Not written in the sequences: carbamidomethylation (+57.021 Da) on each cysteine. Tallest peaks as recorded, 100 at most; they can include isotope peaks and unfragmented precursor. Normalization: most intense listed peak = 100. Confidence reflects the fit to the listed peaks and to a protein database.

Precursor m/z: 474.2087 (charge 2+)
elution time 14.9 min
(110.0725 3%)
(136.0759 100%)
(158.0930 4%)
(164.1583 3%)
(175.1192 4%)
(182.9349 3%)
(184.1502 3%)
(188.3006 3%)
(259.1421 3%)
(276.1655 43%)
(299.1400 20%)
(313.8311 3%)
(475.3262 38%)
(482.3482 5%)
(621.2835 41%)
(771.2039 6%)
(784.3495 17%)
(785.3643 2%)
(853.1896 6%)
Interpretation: YYTEDTR, very strong
Modified residues: none
Chemical formula: C41H58N10O16
Precursor neutral mass: 946.403 Da
Residues the ladder does not order: T3-D5
Peak assignments: 136.08 = imm. Y | 158.09 = y1-NH3 | 175.12 = y1 | 259.14 = y2-NH3 | 276.17 = y2 | 299.14 = a2 | 621.28 = y5 | 784.35 = y6

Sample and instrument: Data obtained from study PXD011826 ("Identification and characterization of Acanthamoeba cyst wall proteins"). Species sampled: Acanthamoeba castellanii str. Neff. The proteins underwent trypsin digestion.